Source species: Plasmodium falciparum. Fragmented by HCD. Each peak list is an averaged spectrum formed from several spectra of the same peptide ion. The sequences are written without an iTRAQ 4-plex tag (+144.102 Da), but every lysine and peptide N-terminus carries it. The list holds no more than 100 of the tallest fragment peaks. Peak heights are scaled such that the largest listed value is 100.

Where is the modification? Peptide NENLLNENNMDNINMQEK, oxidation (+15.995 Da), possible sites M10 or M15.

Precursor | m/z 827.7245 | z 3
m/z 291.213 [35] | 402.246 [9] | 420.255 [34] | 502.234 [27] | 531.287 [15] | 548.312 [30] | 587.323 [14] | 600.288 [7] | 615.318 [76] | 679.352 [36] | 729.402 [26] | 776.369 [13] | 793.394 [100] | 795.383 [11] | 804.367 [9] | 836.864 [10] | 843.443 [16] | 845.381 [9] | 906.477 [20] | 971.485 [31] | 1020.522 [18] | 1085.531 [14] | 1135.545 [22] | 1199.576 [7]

M10 carries the modification: NENLLNENNM(+15.99)DNINMQEK. Ion(s) y4 at 679.352, y5 at 793.394 and y8 at 1135.545: match for M10, no match for M15.

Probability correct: 0.99
Assignments:
- 291.213: y1
- 402.246: y2-H2O
- 420.255: y2
- 502.234: b3
- 531.287: y3-NH3
- 548.312: y3
- 587.323: a4
- 615.318: b4
- 679.352: y4
- 776.369: y5-NH3
- 793.394: y5
- 906.477: y6
- 971.485: b7
- 1020.522: y7
- 1085.531: b8
- 1135.545: y8
- 1199.576: b9